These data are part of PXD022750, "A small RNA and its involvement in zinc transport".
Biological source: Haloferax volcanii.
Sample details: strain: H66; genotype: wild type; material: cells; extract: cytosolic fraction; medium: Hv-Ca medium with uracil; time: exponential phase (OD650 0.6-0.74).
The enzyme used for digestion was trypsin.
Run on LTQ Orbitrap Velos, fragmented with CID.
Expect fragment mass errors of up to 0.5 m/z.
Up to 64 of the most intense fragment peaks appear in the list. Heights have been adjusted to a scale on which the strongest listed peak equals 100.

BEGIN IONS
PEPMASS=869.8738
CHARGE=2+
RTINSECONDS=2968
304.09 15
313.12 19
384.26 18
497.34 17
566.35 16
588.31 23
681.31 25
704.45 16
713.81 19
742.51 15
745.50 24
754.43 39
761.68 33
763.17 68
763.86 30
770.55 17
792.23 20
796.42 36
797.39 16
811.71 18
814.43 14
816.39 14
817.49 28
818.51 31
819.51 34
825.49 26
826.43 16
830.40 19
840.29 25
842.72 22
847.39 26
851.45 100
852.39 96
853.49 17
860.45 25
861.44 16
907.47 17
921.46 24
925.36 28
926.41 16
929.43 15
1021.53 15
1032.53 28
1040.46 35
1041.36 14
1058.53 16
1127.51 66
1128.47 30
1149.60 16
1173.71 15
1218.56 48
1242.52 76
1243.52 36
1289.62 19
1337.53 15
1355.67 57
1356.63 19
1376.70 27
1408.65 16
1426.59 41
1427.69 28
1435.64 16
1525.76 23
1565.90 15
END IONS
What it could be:
* NVVALDSDEDDFDER | 0.99
Monoisotopic mass: 1737.7330 Da; Mass error: +0.1 ppm; Bond coverage: 11 of 14; Species: Haloferax volcanii; Neutral mass: 1737.733 Da; Order not shown by the fragments: N1-V2, F12-D13, E14-R15
Assigned peaks:
304.09: y2
313.12: b3
384.26: b4
497.34: b5
566.35: y4
681.31: y5
713.81: y12 2+
796.42: y6
814.43: b8
925.36: y7
926.41: y7 isotope
1040.46: y8
1041.36: y8 isotope
1058.53: b10
1127.51: y9
1128.47: y9 isotope
1242.52: y10
1243.52: y10 isotope
1337.53: y11-H2O
1355.67: y11
1356.63: y11 isotope
1408.65: y12-H2O
1426.59: y12
1427.69: y12 isotope
1435.64: b13
1525.76: y13